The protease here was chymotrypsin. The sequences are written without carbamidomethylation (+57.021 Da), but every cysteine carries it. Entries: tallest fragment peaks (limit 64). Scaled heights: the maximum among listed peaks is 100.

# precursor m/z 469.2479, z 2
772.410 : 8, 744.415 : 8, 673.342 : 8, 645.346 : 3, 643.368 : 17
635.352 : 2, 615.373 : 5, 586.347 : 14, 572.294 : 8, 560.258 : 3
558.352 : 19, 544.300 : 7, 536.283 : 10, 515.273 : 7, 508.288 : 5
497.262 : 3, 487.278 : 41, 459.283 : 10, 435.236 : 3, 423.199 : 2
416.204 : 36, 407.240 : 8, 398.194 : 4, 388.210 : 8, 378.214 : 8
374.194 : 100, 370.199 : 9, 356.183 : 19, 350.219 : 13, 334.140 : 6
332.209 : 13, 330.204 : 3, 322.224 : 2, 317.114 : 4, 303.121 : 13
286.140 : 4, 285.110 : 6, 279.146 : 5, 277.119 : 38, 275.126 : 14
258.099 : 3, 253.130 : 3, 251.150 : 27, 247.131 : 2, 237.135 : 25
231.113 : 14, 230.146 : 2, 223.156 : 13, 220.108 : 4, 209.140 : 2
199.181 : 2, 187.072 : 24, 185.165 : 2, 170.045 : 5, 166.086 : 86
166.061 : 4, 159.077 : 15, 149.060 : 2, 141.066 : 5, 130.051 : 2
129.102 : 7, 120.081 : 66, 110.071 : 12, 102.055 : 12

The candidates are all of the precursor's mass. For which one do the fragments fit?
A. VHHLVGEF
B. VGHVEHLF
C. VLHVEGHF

A: VHHLVGEF.

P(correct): 99%
Peak labels: 166.086 [y1+], 237.135 [b2+], 374.194 [b3+], 487.278 [b4+], 586.347 [b5+], 643.368 [b6+], 772.410 [b7+], 277.119 [y2-H2O+], 334.140 [y3-H2O+], 356.183 [b3-H2O+], 209.140 [a2+], 459.283 [a4+], 558.352 [a5+], 615.373 [a6+], 744.415 [a7+], 159.077 [int. GE-CO], 187.072 [int. GE], 223.156 [int. HL-CO], 247.131 [int. HH-CO], 251.150 [int. HL], 275.126 [int. HH], 286.140 [int. VGE], 350.219 [int. HLV], 388.210 [int. HHL], 407.240 [int. HLVG], 102.055 [imm(E)], 110.071 [imm(H)], 120.081 [imm(F)]